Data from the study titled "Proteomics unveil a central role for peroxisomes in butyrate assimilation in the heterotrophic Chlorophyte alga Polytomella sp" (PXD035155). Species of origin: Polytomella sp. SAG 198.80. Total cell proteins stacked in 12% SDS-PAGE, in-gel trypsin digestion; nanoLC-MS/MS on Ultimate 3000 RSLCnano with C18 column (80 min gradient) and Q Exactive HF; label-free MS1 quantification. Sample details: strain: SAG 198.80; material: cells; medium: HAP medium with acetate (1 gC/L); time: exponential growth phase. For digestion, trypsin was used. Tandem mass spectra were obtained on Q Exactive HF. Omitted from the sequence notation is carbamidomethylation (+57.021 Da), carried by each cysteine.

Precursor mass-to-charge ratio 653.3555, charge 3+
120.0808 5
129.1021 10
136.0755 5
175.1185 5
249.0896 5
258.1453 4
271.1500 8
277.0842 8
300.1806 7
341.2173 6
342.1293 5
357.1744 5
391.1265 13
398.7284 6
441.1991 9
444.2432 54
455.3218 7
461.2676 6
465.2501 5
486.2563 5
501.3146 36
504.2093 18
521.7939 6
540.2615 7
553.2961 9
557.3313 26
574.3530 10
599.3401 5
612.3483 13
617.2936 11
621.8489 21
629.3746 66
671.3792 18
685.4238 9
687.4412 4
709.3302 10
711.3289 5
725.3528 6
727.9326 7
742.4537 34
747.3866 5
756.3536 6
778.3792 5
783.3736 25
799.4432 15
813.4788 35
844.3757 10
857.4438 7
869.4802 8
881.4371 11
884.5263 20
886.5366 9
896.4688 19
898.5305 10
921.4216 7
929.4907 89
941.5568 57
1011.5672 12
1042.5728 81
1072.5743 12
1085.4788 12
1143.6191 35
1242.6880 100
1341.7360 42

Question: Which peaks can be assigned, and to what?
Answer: 444.2432 -> y4 | 557.3313 -> y5 | 685.4238 -> y6 | 929.4907 -> y8 | 465.2501 -> y8²⁺ | 1042.5728 -> y9 | 521.7939 -> y9²⁺ | 1242.6880 -> y11 | 621.8489 -> y11²⁺ | 671.3792 -> y12²⁺ | 277.0842 -> b2 | 391.1265 -> b3 | 504.2093 -> b4 | 617.2936 -> b5 | 129.1021 -> y1-H2O | 258.1453 -> y2-H2O | 398.7284 -> y7-H2O²⁺ | 553.2961 -> b5-CH4SO | 249.0896 -> a2 | 341.2173 -> int. NLI | 357.1744 -> int. ENL | 486.2563 -> int. IDEK

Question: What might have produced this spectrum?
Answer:
1. M(+15.99)ENLIVSLIDEKLPAEK (99%)

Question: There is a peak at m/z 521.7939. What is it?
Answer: The m/z 521.7939 peak is y9²⁺, meaning the last 9 residues (IDEKLPAEK), charge 2+.